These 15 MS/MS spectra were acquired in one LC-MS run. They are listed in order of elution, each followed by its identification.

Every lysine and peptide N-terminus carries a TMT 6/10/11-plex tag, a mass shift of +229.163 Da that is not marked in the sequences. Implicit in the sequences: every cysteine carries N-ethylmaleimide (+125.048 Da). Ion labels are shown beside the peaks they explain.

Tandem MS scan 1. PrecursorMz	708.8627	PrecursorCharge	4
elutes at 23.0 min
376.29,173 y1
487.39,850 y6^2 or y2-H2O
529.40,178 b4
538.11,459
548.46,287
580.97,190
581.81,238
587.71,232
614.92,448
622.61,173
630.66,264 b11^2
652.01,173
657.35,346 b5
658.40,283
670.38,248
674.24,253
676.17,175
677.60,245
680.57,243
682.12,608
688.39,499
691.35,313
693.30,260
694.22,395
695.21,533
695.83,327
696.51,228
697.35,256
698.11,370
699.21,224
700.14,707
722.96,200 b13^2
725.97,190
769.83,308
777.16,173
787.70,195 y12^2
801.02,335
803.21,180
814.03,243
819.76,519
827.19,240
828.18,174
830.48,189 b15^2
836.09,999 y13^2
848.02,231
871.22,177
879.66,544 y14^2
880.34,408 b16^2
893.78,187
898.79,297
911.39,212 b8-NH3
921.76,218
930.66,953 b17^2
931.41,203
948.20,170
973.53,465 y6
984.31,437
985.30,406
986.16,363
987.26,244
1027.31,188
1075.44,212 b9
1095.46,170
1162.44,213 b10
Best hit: QGGGQPSSFSPGQSQVTPQDQEK 90%
Chemical formula: C114[13C]8H192N32[15N]2O43 | Explained intensity: 31% | Taxon: Mus musculus | Order taken from the database: Q1-G4, P6-F9, G12-Q13, S14-Q15, P18-E22

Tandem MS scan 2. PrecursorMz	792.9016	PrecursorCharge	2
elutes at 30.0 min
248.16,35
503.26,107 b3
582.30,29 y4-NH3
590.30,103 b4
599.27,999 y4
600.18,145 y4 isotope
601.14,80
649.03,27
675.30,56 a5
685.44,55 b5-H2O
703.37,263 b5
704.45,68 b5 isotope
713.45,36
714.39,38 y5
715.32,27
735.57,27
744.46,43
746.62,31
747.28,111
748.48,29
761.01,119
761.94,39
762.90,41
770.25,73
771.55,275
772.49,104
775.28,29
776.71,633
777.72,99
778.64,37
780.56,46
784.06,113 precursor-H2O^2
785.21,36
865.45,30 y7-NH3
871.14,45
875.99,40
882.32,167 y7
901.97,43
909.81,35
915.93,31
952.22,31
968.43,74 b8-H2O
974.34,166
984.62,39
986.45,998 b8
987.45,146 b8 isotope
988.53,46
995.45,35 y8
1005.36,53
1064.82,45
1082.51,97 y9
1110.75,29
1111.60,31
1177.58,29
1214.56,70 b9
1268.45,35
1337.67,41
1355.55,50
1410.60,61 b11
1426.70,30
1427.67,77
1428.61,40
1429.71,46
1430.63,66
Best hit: SGESLPADCPVR 99%
Chemical formula: C64[13C]4H110N17[15N]O23S | Explained intensity: 55% | Taxon: Mus musculus | Order taken from the database: S1-E3, P6-A7, P10-V11

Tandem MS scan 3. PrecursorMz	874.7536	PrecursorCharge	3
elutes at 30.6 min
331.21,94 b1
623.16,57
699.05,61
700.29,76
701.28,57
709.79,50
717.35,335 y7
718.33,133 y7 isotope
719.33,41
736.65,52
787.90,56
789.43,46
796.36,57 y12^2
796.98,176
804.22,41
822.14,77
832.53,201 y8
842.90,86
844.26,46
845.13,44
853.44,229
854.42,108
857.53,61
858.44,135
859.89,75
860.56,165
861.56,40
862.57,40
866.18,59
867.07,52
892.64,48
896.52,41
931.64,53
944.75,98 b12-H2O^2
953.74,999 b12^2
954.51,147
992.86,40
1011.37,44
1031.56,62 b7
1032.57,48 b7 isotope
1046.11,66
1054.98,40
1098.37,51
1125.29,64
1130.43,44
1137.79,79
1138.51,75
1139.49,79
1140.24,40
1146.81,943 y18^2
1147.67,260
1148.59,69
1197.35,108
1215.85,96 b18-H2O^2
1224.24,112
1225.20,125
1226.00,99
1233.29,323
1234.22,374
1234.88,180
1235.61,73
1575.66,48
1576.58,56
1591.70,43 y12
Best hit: TPSSWNESSCKDQGWGGGR 99%
Chemical formula: C106[13C]8H170N30[15N]2O37S | Explained intensity: 40% | Taxon: Mus musculus | Order taken from the database: P2-E7, S8-K11, Q13-R19

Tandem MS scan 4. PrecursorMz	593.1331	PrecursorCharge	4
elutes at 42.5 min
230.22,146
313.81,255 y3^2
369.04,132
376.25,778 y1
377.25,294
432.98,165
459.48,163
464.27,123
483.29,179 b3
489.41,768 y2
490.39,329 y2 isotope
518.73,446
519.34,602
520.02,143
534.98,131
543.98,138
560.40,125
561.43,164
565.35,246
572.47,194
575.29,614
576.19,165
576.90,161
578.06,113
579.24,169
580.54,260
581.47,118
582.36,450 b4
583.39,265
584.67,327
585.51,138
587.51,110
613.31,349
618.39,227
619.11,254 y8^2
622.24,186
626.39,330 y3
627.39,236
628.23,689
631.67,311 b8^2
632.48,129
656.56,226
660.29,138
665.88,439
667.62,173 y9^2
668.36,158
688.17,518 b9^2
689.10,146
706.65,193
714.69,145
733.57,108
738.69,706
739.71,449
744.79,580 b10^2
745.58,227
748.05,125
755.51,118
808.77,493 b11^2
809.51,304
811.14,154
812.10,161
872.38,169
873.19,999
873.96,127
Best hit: GPVVPKPQLLQQHIK 99%
Chemical formula: C102[13C]12H192N25[15N]3O25 | Explained intensity: 30% | Taxon: Mus musculus | Order taken from the database: G1-V3, P5-K6

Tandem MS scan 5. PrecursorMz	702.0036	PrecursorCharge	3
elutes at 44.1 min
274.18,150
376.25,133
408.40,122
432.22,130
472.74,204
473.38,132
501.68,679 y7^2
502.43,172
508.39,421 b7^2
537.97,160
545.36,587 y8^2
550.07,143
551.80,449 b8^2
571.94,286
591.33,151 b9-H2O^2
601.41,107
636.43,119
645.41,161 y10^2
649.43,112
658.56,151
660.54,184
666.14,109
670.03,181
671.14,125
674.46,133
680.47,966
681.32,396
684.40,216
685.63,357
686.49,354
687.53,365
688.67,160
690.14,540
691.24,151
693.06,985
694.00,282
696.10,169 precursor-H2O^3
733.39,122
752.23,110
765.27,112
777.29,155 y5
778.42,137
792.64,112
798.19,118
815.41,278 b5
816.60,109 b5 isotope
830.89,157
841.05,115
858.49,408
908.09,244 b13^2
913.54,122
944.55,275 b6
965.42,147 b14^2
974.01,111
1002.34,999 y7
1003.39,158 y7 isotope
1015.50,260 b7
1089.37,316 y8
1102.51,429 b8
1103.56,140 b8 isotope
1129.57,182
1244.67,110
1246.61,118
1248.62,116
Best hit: ILTEEEASPQCQMDR 90%
Chemical formula: C84[13C]4H143N22[15N]O32S2 | Explained intensity: 39% | Taxon: Mus musculus | Order taken from the database: I1-E5, P9-Q10, C11-M13

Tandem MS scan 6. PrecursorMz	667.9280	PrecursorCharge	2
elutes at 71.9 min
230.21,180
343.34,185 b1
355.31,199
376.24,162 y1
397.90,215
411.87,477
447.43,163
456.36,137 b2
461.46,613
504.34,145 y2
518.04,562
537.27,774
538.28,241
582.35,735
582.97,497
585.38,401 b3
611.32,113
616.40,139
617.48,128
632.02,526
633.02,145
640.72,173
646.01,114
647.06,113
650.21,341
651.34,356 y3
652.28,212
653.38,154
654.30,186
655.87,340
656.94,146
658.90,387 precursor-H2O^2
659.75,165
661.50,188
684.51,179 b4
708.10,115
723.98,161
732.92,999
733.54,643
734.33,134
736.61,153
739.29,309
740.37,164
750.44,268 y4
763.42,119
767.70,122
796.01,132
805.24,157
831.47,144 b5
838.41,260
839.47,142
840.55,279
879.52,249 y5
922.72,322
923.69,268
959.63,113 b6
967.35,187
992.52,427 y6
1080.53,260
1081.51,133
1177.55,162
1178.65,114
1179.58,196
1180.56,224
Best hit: ILEVFQK 99%
Chemical formula: C58[13C]8H109N11[15N]2O15 | Explained intensity: 19% | Taxon: Mus musculus | Order taken from the database: none

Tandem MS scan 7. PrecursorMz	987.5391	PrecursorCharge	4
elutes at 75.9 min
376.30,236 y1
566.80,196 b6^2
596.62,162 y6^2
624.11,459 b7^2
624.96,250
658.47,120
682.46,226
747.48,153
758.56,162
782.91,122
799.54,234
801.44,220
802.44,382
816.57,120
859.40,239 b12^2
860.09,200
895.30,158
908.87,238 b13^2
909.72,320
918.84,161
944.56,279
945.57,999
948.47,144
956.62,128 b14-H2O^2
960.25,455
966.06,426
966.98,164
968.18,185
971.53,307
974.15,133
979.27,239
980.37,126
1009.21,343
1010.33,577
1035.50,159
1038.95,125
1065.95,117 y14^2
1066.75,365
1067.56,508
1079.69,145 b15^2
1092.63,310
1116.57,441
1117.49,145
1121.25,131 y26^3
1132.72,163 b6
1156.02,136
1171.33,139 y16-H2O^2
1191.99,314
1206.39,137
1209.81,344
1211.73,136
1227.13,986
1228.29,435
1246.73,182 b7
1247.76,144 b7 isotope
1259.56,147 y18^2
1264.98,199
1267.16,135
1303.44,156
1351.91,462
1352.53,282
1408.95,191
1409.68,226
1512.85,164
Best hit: KTFPTVNPSTGEVICQVAEGNKEDVDK 90%
Chemical formula: C162[13C]16H288N38[15N]4O55S | Explained intensity: 17% | Taxon: Mus musculus | Order taken from the database: T2-V6, P8-S9, T10-E12, I14-C15, Q16-N21, K22-D26

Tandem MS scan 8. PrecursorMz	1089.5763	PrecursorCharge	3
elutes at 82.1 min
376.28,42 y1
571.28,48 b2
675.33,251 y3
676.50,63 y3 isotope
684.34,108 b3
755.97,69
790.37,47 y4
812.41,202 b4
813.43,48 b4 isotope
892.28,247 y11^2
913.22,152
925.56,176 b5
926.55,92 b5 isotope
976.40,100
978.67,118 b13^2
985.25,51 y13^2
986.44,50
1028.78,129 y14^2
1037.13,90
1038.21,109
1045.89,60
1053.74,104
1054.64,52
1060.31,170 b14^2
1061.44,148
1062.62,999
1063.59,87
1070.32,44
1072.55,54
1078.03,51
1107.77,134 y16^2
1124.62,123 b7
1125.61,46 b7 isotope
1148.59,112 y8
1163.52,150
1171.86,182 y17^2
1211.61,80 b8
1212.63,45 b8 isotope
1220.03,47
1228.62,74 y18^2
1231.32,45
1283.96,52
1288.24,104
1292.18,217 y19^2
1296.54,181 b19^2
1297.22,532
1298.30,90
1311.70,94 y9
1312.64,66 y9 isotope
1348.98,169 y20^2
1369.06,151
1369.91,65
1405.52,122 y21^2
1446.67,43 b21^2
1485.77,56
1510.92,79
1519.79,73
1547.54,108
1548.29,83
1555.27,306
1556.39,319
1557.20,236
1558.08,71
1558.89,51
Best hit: CLLQIQASSGENKYSGTLDCAK 99%
Chemical formula: C133[13C]12H235N32[15N]3O45S2 | Explained intensity: 42% | Taxon: Mus musculus | Order taken from the database: G10-E11, N12-K13, S15-L18, C20-A21

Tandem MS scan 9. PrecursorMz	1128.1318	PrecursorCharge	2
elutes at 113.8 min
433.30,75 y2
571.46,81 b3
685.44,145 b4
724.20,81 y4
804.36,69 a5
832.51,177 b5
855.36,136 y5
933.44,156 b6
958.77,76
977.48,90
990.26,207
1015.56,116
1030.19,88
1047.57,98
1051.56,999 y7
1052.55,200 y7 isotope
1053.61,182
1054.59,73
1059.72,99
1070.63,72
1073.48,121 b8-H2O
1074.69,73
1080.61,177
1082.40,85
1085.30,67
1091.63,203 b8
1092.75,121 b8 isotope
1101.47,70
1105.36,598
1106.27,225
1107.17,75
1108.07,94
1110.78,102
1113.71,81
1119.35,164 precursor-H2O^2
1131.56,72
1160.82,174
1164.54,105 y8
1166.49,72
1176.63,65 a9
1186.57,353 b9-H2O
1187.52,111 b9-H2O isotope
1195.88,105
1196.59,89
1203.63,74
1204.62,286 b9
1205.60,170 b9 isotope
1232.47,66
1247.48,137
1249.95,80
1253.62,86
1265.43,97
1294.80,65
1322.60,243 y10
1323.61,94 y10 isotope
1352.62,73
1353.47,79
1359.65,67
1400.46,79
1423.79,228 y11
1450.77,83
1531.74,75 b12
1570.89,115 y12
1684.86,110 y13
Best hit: DLLNFTGTIPVMYQGK 99%
Chemical formula: C98[13C]8H169N21[15N]2O28S | Explained intensity: 52% | Taxon: Mus musculus | Order taken from the database: D1-L3, G7-T8, P10-V11, Y13-Q14, G15-K16

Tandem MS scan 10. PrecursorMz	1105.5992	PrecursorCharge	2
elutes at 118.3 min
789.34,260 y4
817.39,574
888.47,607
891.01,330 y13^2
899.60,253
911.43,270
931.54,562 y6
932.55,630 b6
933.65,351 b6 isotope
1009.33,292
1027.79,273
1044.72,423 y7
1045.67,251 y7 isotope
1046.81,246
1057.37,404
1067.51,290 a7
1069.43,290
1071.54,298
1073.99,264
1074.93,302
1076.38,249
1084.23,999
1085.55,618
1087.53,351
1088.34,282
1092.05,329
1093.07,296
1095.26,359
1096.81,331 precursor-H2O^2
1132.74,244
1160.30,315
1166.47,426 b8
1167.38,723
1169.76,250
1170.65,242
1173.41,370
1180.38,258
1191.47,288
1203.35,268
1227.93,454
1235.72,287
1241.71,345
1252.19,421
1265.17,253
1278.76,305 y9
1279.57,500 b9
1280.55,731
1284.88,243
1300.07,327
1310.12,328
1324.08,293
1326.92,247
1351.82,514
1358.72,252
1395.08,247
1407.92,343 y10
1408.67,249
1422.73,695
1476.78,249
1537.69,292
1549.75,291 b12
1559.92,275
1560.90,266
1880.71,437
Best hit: EALMEEYAIAAQVWK 90%
Chemical formula: C96[13C]8H162N20[15N]2O28S | Explained intensity: 23% | Taxon: Mus musculus | Order taken from the database: E1-A2, L3-E5, Y7-A8, V13-K15

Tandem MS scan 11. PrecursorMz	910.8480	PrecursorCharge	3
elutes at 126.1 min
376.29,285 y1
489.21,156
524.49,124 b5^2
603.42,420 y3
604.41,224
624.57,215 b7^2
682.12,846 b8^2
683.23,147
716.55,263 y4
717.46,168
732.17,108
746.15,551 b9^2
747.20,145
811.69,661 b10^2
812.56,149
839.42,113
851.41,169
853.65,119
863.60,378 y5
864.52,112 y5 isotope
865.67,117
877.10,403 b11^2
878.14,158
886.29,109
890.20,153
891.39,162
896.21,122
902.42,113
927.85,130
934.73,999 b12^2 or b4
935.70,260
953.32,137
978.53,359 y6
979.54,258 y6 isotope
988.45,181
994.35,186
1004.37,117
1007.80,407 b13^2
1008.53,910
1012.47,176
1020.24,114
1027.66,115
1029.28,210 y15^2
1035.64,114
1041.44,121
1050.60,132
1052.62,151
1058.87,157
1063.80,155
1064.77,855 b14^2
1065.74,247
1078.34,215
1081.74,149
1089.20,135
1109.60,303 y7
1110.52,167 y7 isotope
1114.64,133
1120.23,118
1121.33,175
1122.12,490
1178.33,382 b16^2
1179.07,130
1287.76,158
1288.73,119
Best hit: SKPYLTVDQMMDFINLK 99%
Chemical formula: C116[13C]12H207N24[15N]3O33S2 | Explained intensity: 52% | Taxon: Mus musculus | Order taken from the database: S1-K2, P3-L5, T6-V7, N15-L16

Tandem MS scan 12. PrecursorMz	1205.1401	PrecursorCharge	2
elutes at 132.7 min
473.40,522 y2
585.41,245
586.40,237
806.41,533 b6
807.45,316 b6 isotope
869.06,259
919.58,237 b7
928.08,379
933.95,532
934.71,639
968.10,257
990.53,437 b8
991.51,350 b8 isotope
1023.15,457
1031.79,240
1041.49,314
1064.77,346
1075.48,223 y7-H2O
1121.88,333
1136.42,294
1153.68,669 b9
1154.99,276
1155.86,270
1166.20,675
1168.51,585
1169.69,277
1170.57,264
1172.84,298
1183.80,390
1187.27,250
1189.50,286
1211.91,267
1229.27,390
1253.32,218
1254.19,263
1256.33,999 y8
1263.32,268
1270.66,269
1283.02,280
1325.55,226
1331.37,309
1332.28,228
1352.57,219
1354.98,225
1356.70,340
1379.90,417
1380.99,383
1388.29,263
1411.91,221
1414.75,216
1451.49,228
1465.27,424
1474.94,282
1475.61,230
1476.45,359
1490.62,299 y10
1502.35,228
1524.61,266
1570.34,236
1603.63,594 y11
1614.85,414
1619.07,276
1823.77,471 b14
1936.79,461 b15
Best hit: GFAVMALAYYNYDDLPK 90%
Chemical formula: C108[13C]8H171N21[15N]2O30S | Explained intensity: 28% | Order taken from the database: G1-A6, Y10-D14, P16-K17

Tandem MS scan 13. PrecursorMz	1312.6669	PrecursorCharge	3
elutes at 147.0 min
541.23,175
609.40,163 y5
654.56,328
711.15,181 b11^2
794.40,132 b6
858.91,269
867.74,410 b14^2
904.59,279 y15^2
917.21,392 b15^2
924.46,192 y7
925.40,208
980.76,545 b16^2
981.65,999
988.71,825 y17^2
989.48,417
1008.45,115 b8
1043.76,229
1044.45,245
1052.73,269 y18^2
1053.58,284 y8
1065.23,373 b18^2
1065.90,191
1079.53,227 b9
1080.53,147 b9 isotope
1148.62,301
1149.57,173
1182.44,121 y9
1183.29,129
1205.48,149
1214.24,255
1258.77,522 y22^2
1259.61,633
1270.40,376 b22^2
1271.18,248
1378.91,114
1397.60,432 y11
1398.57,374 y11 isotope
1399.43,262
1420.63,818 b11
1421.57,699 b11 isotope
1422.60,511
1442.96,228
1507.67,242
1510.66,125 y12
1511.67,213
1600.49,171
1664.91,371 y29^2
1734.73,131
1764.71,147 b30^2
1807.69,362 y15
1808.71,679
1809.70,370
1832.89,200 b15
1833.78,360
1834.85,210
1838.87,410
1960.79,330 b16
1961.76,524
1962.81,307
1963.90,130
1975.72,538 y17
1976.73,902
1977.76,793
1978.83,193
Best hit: GHALGETLACLPSEVQPAPSLLSQEEWESLFSR 99%
Chemical formula: C172[13C]4H272N43[15N]O56S | Explained intensity: 46% | Taxon: Mus musculus | Order taken from the database: G1-L4, G5-E6, T7-L8, C10-L11, P12-E14, P17-A18, P19-L21, S23-Q24, W27-E28, S29-L30, F31-R33

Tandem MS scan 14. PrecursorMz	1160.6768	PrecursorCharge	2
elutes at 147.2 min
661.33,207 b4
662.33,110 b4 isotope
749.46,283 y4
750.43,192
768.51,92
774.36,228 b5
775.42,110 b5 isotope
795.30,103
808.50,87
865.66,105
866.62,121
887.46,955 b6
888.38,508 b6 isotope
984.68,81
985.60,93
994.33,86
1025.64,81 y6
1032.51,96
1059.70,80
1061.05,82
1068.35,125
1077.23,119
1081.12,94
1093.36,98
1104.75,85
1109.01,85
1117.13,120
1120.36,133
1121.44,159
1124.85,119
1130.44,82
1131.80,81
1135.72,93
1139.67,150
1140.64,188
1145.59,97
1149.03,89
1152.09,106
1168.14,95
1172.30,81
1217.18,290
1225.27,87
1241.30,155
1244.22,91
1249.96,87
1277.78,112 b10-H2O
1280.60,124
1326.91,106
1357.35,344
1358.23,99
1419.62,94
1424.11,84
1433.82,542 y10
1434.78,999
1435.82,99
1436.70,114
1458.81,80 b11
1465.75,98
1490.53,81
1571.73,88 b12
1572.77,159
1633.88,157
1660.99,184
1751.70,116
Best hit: QMGDLLPPTIYIPYLK 99%
Chemical formula: C105[13C]8H180N20[15N]2O27S | Explained intensity: 32% | Taxon: Mus musculus | Order taken from the database: Q1-D4, P7-I10, P13-K16

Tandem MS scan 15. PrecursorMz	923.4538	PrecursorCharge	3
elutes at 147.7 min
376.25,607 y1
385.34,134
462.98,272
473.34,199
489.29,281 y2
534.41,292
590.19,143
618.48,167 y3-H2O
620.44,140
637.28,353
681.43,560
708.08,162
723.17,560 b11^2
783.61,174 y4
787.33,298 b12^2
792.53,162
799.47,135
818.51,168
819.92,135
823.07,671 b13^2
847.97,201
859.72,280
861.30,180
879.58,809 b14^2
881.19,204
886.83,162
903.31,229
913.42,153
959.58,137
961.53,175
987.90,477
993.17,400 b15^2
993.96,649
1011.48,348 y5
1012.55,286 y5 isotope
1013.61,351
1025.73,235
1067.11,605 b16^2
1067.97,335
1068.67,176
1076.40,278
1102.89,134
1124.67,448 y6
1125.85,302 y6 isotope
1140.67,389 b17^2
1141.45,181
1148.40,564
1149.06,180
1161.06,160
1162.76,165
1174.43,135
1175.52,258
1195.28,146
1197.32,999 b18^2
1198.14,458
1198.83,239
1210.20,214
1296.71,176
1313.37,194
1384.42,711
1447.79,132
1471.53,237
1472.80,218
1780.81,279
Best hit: MTPGCEAEAEAEALCFFIK 90%
Chemical formula: C118[13C]8H192N24[15N]2O37S3 | Explained intensity: 38% | Taxon: Mus musculus | Order taken from the database: M1-A11

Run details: The sample under study is from Mus musculus. The proteins had been digested by trypsin. Run on LTQ Orbitrap Velos, fragmented with CID. MS2 resolution: low (0.5 m/z tolerance).